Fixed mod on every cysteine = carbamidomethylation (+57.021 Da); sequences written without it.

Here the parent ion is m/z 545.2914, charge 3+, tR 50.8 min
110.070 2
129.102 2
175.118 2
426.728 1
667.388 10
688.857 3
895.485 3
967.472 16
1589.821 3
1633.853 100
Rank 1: TRAYGFRDPGPQLR, highly likely, 90%
PTMs: none
Formula: C72H112N24O20
Precursor error: +2.4 ppm
Bond coverage: 4 of 13
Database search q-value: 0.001
Protein match: Chromogranin-A (Chga, P26339)
Position in protein: 390-403
Organism: Mus musculus
Precursor neutral mass: 1632.852 Da
Residues the ladder does not order: T1-R2, A3-R7, P9-L13
Labelled peaks: {"y1": 175.118, "b7++": 426.728, "y6": 667.388, "y12++": 688.857, "b8": 967.472, "p": 1633.853}

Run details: Species sampled: Mus musculus. Peptidomics of mouse enteroendocrine cells (FACS-purified NeuroD1/YFP-positive cells), gastrointestinal tissue and primary intestinal culture supernatants to identify novel gut-derived peptides. Designs include regional comparison along the gut, basal versus forskolin/IBMX/glucose-stimulated secretion, and lean versus high fat diet-fed mice. Selected candidate peptides were then tested in vivo for effects on glucose tolerance. Take into account that no protease digestion was applied to these peptides. Tandem mass spectra were obtained on Q Exactive.